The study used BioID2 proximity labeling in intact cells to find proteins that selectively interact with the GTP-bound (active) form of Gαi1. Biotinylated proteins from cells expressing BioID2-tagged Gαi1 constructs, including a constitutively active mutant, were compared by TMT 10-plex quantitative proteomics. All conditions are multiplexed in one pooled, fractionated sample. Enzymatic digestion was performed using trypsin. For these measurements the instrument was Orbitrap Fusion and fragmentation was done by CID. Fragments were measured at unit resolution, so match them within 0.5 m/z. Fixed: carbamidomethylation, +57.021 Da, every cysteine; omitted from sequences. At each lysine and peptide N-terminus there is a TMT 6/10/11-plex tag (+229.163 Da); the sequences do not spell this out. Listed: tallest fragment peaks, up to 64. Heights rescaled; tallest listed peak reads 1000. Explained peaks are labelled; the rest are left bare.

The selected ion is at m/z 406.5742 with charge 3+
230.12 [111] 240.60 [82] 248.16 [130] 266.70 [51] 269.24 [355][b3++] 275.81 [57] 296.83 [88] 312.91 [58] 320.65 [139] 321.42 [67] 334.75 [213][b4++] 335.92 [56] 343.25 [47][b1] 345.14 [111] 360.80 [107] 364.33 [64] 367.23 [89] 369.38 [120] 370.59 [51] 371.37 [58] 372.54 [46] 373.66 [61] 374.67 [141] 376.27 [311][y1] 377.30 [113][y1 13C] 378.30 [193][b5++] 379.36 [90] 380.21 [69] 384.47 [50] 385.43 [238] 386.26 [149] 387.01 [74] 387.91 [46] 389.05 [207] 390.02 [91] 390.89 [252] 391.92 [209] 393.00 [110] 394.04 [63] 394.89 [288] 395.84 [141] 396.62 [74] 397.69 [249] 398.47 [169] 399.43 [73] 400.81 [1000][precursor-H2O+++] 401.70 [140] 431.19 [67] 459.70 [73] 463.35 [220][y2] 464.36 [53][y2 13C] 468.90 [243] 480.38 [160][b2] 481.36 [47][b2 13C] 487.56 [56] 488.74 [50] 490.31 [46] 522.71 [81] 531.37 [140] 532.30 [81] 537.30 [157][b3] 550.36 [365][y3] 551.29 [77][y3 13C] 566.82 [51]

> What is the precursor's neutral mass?
The expression (m/z − 1.00728) × 3 evaluates to 1216.701 Da.

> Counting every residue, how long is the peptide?
Number of residues: 7.

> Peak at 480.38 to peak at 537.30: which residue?
A gap of 56.92 fits glycine (G), residue mass 57.02.

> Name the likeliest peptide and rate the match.
LHGMSSK (prob. 0.99)

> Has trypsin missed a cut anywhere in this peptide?
No missed cleavages.

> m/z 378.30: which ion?
m/z 378.30, ion b5++, the first 5 residues (LHGMS), charge 2+.

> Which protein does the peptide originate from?
G patch domain-containing protein 2 (GPATCH2, Q9NW75), residues 348 to 354.

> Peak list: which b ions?
b1, b2, b3, b4 and b5.